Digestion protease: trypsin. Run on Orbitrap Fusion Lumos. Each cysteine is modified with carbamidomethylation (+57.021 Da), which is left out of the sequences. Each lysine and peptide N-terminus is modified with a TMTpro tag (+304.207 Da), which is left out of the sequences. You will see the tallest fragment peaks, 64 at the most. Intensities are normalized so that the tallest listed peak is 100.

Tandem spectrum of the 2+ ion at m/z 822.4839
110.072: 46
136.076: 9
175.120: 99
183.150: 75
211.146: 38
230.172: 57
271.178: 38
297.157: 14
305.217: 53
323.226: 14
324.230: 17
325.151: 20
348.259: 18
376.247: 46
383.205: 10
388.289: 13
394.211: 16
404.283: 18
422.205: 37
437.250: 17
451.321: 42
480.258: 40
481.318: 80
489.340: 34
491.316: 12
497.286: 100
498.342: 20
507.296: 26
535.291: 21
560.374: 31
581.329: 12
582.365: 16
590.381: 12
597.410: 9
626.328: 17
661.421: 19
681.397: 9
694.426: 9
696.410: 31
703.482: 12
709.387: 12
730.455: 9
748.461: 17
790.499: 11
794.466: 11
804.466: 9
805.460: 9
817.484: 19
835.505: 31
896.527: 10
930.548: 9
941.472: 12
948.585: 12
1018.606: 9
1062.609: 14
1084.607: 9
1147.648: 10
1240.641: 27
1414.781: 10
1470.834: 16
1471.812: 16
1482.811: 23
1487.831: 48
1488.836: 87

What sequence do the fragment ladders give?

Precursor: m/z 822.4839; charge: 2+; neutral mass: 1642.953 Da.

The y ladder begins at 19.018 (water plus a proton) and is read from the C-terminus:
y1 451.321: +432.303 = K(+304.21)
y2 582.365: +131.044 = M
y3 696.410: +114.045 = N
y5 896.527: +200.117 = perhaps L/I + S, or T + V (order unknown)
y7 1084.607: +188.080 = perhaps G + M, or S + T (order unknown)
The last y ion falls 559.35 short of MH+, which corresponds to a gap (residues unknown)

b ions in order from the N-terminus, measured from a proton (1.007):
b1 376.247: +375.240 = A with the terminal +304.21
b2 489.340: +113.093 = L/I
b3 560.374: +71.034 = A
b4 661.421: +101.047 = T
b5 748.461: +87.040 = S
b6 835.505: +87.044 = S
b7 948.585: +113.080 = L/I
b8 1062.609: +114.024 = N
How far from the last b ion to MH+ minus water? 563.34 = perhaps K(+304.21) + M (order unknown)

With a calculated mass of 1642.957 Da, ALATSSINMK is the matched peptide. The ladders do not distinguish L from I.

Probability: 90%
Labelled peaks: 305.217 (intact tag) | 348.259 (a1) | 376.247 (b1) | 451.321 (y1) | 489.340 (b2) | 560.374 (b3) | 582.365 (y2) | 661.421 (b4) | 696.410 (y3) | 730.455 (b5-H2O) | 748.461 (b5) | 817.484 (b6-H2O) | 835.505 (b6) | 896.527 (y5) | 930.548 (b7-H2O) | 948.585 (b7) | 1062.609 (b8) | 1084.607 (y7)